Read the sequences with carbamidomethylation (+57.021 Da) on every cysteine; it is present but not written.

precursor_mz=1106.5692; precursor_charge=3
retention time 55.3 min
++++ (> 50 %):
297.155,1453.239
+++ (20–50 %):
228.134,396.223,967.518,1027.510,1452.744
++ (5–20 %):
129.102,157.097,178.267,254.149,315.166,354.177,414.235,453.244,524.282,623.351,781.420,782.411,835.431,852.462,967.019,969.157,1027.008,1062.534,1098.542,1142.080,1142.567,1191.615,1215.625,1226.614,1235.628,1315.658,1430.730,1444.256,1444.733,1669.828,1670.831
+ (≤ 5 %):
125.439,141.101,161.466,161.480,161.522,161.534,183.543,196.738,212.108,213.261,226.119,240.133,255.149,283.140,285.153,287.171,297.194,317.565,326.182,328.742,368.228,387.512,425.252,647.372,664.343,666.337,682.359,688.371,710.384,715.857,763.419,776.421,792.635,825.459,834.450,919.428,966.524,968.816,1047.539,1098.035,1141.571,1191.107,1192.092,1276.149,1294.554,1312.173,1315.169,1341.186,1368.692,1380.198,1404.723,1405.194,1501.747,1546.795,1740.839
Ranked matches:
- (carb)-LASVPAGGAVAVSAAPGSAAPAAGSAPAAAEEKKDEK, 0.85
- other, 0.15
PTMs: carbamylation on the N-terminus; Elemental formula: C141H233N41O51; Precursor error: -1.2 ppm; Intensity explained: 65%; Measured neutral mass: 3316.686 Da; Order not shown by the fragments: P5-A6, G7-A9, P16-A20, P21-A22, G24-A26, P27-A28, A29-E31, K33-K37
Marked peaks:
m/z 129.102: a1
m/z 157.097: b1
m/z 226.119: int(PAG)
m/z 228.134: b2
m/z 240.133: int(AAP)
m/z 283.140: int(PAGG)
m/z 285.153: int(GGAV)
m/z 287.171: a3
m/z 297.155: b3-H2O
m/z 315.166: b3
m/z 354.177: int(PAGGA)
m/z 396.223: b4-H2O
m/z 414.235: b4
m/z 453.244: int(PAGGAV)
m/z 647.372: y5
m/z 715.857: y14++
m/z 776.421: y6
m/z 835.431: y17++
m/z 1027.008: y22++
m/z 1027.510: y22++ 13C
m/z 1047.539: y9
m/z 1062.534: y23++
m/z 1098.035: y24++
m/z 1098.542: y24++ 13C
m/z 1141.571: y25++
m/z 1191.107: y26++
m/z 1191.615: y26++ 13C
m/z 1215.625: y11
m/z 1226.614: y27++
m/z 1276.149: y28++
m/z 1368.692: y31++
m/z 1430.730: y14
m/z 1452.744: y33++
m/z 1453.239: y33++ 13C
m/z 1501.747: y15
m/z 1669.828: y17
m/z 1670.831: y17 13C

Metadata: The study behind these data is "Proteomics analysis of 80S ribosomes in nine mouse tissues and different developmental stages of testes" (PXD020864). Sample species: Mus musculus. The sample: material: liver; time: adult; extract: 80S ribosome (monosome) proteins. The protein sample was treated with trypsin for digestion. The mass spectrometer used was Orbitrap Fusion Lumos, with HCD as the fragmentation method.